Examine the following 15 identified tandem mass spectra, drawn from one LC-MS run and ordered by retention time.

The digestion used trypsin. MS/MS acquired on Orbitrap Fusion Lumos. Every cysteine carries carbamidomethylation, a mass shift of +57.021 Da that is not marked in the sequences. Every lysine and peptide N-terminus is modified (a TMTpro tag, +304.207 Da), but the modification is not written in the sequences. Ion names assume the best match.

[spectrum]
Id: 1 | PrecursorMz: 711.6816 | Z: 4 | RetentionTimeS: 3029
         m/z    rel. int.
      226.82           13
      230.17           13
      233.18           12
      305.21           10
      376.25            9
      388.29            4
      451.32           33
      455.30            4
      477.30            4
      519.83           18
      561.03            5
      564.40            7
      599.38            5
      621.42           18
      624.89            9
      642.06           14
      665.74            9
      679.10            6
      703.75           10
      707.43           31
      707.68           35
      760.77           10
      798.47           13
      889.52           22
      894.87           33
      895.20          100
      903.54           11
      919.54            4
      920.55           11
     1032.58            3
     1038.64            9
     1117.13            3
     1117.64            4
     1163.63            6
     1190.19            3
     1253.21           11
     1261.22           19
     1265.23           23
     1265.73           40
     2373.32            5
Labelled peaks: 305.21 cleaved tag, 376.25 b1, 451.32 y1, 455.30 b3++, 477.30 b2, 519.83 b4++, 561.03 b7+++, 564.40 y2, 621.42 y3, 624.89 b6++, 642.06 b9+++, 665.74 b10+++, 703.75 b11+++, 707.43 precursor-NH3++++, 707.68 precursor-NH3++++ isotope, 760.77 b13+++, 798.47 y9++, 903.54 y11++, 920.55 y6, 1038.64 b4, 1163.63 y8
Top hit: ATKEPIKNEANNGLK
Match probability: 99%
Formula: C101[13C]28H219N25[15N]8O36 | Mass error: -1.7 ppm

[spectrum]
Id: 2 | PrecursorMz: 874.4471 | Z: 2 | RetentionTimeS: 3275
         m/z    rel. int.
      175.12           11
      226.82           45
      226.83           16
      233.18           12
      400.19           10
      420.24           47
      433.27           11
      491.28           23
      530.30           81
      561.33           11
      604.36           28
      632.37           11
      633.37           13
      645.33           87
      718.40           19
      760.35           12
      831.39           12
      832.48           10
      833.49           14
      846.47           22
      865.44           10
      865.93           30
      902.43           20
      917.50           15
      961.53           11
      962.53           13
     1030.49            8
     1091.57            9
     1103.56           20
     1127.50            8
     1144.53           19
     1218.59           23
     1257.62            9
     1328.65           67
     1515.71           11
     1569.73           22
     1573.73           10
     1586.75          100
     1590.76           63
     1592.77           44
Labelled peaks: 175.12 y1, 400.19 y3-NH3, 420.24 b1, 491.28 b2, 530.30 y4, 604.36 b3, 645.33 y5, 718.40 b4, 760.35 y6, 831.39 y7, 846.47 b5, 865.44 precursor-H2O++, 865.93 precursor-NH3++, 902.43 y8, 917.50 b6, 1030.49 y9, 1103.56 b8, 1127.50 y10-NH3, 1144.53 y10, 1218.59 b9, 1257.62 y11, 1328.65 y12
Top hit: DALNQAADDLNQR
Match probability: 99%
Formula: C65[13C]7H119N21[15N]2O27 | Mass error: -1.4 ppm

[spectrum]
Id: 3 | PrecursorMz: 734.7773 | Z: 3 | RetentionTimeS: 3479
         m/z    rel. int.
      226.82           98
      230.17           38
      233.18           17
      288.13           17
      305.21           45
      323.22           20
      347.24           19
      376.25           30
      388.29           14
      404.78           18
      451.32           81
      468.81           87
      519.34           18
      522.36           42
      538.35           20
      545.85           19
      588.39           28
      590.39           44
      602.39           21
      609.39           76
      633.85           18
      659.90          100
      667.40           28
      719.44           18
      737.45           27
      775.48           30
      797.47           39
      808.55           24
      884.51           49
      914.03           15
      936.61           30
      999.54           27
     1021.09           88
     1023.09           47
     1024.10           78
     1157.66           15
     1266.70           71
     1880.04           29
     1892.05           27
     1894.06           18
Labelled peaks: 305.21 cleaved tag, 376.25 b1, 404.78 b2++, 451.32 y1, 468.81 b3++, 522.36 y2, 545.85 b5++, 602.39 b6++, 609.39 y3, 633.85 y9++, 659.90 b7++, 719.44 y4-H2O, 737.45 y4, 797.47 b9++, 808.55 b2, 884.51 y5, 914.03 y11++, 936.61 b3, 999.54 y6, 1266.70 y9
Top hit: AKQPGLDFQSAK
Match probability: 90%
Formula: C81[13C]21H167N19[15N]6O27 | Mass error: +5.0 ppm

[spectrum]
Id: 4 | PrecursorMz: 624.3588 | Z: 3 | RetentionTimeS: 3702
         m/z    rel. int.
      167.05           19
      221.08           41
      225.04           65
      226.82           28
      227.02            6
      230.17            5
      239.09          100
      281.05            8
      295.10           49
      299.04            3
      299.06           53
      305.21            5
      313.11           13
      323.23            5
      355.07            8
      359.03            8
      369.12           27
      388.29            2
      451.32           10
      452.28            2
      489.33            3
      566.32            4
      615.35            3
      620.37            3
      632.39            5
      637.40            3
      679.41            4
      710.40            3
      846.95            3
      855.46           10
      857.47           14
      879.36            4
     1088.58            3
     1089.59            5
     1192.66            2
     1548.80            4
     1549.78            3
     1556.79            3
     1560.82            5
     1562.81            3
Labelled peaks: 305.21 cleaved tag, 452.28 b1, 566.32 b2, 679.41 b3, 710.40 y9++, 1192.66 y7
Top hit: FNIINDKENR
Match probability: 90%
Formula: C70[13C]14H137N19[15N]4O24 | Mass error: -0.7 ppm

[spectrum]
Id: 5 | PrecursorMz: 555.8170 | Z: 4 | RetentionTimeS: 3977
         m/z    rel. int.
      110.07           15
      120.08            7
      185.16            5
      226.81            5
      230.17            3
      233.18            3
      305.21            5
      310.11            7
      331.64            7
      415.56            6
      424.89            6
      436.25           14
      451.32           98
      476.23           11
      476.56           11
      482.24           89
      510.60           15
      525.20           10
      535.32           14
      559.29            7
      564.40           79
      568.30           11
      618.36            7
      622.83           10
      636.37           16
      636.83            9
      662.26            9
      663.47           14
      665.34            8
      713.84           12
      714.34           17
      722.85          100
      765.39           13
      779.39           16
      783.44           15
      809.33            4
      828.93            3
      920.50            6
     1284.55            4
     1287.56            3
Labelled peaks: 110.07 immonium H, 120.08 immonium F, 305.21 cleaved tag, 310.11 int(HGD), 424.89 b8+++, 436.25 b1, 451.32 y1, 482.24 b10+++, 535.32 b2, 559.29 b7-H2O++, 564.40 y2, 568.30 b7++, 618.36 b3-H2O, 636.37 b3, 636.83 b8++, 663.47 y3, 665.34 b9++, 713.84 b10-H2O++, 714.34 b10-NH3++, 722.85 b10++, 779.39 b11++, 783.44 b4, 828.93 b12++, 920.50 b5
Top hit: MVTFHTNHGDIVIK
Match probability: 99%
Formula: C88[13C]14H164N22[15N]4O26S | Mass error: +0.3 ppm

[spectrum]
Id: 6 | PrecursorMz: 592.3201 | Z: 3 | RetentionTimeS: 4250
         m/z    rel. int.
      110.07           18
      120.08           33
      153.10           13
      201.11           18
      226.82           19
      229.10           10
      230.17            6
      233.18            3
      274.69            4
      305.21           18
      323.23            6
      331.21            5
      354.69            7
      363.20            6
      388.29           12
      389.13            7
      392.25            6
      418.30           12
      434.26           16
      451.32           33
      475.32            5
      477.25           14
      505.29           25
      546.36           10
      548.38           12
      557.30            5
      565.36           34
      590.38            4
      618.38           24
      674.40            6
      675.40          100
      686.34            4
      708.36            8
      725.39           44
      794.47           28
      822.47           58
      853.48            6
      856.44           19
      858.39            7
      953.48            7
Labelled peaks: 120.08 immonium F, 201.11 int(PM-CO), 229.10 int(PM), 305.21 cleaved tag, 354.69 y3-NH3++, 363.20 y3++, 389.13 int(PMC), 434.26 b1, 451.32 y1, 477.25 y5++, 505.29 b2, 565.36 y2, 590.38 a3, 618.38 b3, 675.40 b4, 708.36 y3-NH3, 725.39 y3, 794.47 a5, 822.47 b5, 856.44 y4, 953.48 y5
Top hit: EALGFPMCNK
Match probability: 99%
Formula: C66[13C]14H129N15[15N]4O21S2 | Mass error: -1.0 ppm

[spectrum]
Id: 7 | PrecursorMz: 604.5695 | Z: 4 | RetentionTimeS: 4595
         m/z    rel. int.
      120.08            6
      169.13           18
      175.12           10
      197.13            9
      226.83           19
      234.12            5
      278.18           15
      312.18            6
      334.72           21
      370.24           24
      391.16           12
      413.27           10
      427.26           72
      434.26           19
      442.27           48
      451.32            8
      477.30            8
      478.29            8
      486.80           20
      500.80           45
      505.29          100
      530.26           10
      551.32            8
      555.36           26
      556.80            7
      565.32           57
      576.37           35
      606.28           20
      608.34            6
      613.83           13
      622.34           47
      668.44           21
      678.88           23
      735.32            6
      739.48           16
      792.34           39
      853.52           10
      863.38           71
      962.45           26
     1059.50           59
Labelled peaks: 120.08 immonium F, 169.13 int(PV-CO), 175.12 y1, 197.13 int(PV), 278.18 b2++, 312.18 y2, 334.72 b3++, 370.24 b4++, 391.16 int(NFE), 427.26 b5++, 442.27 b1, 500.80 b6++, 530.26 y9++, 555.36 b2, 556.80 b7-NH3++, 565.32 b7++, 606.28 y4, 613.83 b8-NH3++, 622.34 b8++, 668.44 b3, 678.88 b9++, 735.32 y5, 739.48 b4, 792.34 y6, 853.52 b5, 863.38 y7, 962.45 y8, 1059.50 y9
Top hit: HILANFENLPVAGEYMHR
Match probability: 99%
Formula: C103[13C]7H168N28[15N]2O29S | Mass error: -0.0 ppm

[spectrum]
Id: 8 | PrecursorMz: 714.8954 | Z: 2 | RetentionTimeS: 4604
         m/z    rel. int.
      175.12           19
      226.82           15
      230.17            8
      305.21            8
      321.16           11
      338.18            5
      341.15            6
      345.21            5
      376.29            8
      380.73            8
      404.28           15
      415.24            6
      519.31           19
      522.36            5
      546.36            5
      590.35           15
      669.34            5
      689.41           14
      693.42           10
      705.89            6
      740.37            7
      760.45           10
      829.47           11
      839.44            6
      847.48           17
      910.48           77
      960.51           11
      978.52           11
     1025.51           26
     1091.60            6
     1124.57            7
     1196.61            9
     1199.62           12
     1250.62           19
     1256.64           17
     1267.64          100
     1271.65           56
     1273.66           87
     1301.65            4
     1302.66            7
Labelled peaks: 175.12 y1, 305.21 cleaved tag, 321.16 y2-NH3, 338.18 y2, 376.29 a1, 404.28 b1, 519.31 b2, 590.35 b3, 669.34 y5, 689.41 b4, 705.89 precursor-H2O++, 740.37 y6, 760.45 b5, 829.47 b6-H2O, 839.44 y7, 847.48 b6, 910.48 y8, 960.51 b7-H2O, 978.52 b7, 1025.51 y9, 1091.60 b8
Top hit: VDAVASMIYR
Match probability: 99%
Formula: C57[13C]7H106N14[15N]2O18S | Mass error: -0.3 ppm

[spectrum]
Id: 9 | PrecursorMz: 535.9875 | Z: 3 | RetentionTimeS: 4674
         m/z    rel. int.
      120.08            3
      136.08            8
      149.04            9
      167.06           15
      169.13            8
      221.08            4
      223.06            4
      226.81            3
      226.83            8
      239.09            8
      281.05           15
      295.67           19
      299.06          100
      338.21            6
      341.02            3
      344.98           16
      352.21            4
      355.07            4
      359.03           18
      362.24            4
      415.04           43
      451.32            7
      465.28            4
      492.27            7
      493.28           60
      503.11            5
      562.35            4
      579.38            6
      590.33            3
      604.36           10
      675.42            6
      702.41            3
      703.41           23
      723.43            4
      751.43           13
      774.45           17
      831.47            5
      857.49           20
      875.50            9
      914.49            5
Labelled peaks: 120.08 immonium F, 136.08 immonium Y, 451.32 y1, 562.35 y2-NH3, 579.38 y2, 604.36 b3, 723.43 a4, 751.43 b4, 914.49 b5
Top hit: ELGFYLQK
Match probability: 90%
Formula: C64[13C]14H122N12[15N]4O19 | Mass error: -1.0 ppm

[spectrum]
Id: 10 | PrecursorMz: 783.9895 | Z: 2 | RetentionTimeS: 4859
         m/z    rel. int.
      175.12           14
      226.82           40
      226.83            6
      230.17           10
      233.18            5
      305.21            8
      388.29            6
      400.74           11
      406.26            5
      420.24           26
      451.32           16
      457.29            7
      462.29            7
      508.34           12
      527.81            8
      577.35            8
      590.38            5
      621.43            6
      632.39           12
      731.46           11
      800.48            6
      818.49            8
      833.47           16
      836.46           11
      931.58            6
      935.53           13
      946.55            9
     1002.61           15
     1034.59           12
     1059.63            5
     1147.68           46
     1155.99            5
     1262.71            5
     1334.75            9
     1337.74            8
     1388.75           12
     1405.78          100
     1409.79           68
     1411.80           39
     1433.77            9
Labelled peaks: 305.21 cleaved tag, 406.26 b1, 451.32 y1, 508.34 y2, 590.38 b3, 621.43 y3, 833.47 b5, 946.55 b6, 1059.63 b7
Top hit: TLAQDILGK
Match probability: 90%
Formula: C58[13C]14H125N13[15N]4O20 | Mass error: +0.4 ppm
Likely interfering peptide: DLVVSLAYQVR, 2+, precursor 783.96. Ions: 175.12 y1, 632.39 b3, 731.46 b4, 818.49 b5, 836.46 y7, 931.58 b6, 935.53 y8, 1002.61 b7, 1034.59 y9, 1147.68 y10

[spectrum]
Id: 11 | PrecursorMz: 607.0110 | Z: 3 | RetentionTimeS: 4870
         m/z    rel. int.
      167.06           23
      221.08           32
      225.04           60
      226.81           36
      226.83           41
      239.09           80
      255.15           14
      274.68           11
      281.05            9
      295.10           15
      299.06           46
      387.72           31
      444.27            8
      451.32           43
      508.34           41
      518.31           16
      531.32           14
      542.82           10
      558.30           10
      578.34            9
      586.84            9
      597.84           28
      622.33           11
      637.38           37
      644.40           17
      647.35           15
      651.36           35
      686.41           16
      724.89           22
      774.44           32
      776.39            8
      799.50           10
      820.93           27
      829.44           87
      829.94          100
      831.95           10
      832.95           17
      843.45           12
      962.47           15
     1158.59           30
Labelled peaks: 255.15 y2-NH3, 274.68 b2++, 518.31 y4, 531.32 b2-NH3, 586.84 b7++, 644.40 b3-NH3, 647.35 y5, 651.36 b8++, 724.89 b9++, 776.39 y6, 962.47 y7, 1158.59 y9
Top hit: SRIPVWEEFVPR
Match probability: 99%
Formula: C79[13C]7H132N20[15N]2O21 | Mass error: -0.1 ppm

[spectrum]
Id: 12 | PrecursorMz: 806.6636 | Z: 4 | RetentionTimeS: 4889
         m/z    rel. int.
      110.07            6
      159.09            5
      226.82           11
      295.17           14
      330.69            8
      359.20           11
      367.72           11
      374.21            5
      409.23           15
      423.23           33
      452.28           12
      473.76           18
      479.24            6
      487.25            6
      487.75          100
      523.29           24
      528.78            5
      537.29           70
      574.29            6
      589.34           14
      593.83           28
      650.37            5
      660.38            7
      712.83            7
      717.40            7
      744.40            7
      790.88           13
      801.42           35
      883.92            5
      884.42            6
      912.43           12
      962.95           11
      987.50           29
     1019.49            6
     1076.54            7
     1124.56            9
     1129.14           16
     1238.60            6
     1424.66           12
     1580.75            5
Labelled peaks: 110.07 immonium H, 159.09 immonium W, 295.17 b2++, 330.69 b3++, 359.20 b4++, 374.21 y3, 423.23 b5++, 452.28 b1, 479.24 b6-NH3++, 487.75 b6++, 528.78 b7-NH3++, 537.29 b7++, 574.29 y5, 589.34 b2, 593.83 b8++, 650.37 b9++, 660.38 b3, 712.83 y13++, 717.40 b4, 744.40 y7, 790.88 y15++, 801.42 y8, 883.92 y16++, 884.42 y16++ isotope, 912.43 y17++, 962.95 y18++, 987.50 y9, 1019.49 y19++, 1124.56 y10, 1238.60 y11, 1424.66 y13, 1580.75 y15
Top hit: FHAGQEVLLTGWGVGENHWGGLAEQAR
Match probability: 99%
Formula: C139[13C]7H216N40[15N]2O41 | Mass error: -1.0 ppm

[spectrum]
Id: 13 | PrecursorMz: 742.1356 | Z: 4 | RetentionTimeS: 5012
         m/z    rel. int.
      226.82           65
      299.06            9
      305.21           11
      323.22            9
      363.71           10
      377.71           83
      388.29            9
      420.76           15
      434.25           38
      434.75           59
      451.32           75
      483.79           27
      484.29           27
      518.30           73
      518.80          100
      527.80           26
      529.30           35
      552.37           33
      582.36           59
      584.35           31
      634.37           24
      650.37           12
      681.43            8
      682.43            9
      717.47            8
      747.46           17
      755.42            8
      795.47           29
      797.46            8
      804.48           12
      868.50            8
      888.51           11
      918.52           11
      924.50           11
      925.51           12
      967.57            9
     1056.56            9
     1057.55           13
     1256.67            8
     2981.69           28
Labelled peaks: 305.21 cleaved tag, 451.32 y1, 552.37 y2, 634.37 b3, 747.46 b4, 795.47 y4, 804.48 b5, 918.52 b6
Top hit: LSELGNQYSNNVLDATM[Oxidation]GWTK
Match probability: 90%
Formula: C117[13C]14H207N29[15N]4O42S | Mass error: -0.5 ppm

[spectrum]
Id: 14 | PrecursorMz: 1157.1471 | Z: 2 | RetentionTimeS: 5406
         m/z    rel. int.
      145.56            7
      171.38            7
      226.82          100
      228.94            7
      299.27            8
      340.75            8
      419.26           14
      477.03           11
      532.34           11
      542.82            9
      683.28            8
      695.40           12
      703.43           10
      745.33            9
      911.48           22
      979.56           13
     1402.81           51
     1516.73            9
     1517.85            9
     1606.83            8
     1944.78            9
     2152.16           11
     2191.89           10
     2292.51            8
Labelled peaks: 419.26 b1, 532.34 b2, 695.40 b3, 911.48 b5, 979.56 y8, 1402.81 y12, 1517.85 y13
Top hit: NIYTDPLNVLQAELLHR
Match probability: 90%
Formula: C98[13C]7H170N26[15N]2O30 | Mass error: -0.7 ppm

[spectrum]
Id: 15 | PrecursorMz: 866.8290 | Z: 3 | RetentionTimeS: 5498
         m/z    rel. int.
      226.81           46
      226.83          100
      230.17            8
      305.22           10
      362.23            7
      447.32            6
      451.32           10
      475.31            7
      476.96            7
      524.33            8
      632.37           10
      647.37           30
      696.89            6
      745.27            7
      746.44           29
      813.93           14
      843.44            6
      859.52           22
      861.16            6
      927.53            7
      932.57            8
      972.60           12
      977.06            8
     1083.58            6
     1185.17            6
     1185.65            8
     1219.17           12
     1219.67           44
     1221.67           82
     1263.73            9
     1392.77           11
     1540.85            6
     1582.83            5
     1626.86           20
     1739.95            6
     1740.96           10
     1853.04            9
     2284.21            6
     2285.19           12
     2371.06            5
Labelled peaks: 305.22 cleaved tag, 362.23 b1, 447.32 a2, 451.32 y1, 475.31 b2, 524.33 y6++, 632.37 y8++, 647.37 b4, 696.89 y9++, 746.44 b5, 813.93 y11++, 859.52 b6, 972.60 b7, 1263.73 y8, 1392.77 y9, 1626.86 y11, 1739.95 y12, 1740.96 y12 isotope, 1853.04 y13
Top hit: GLGDVLISFESEVNNIRK
Match probability: 99%
Formula: C103[13C]14H194N26[15N]4O35 | Mass error: -0.9 ppm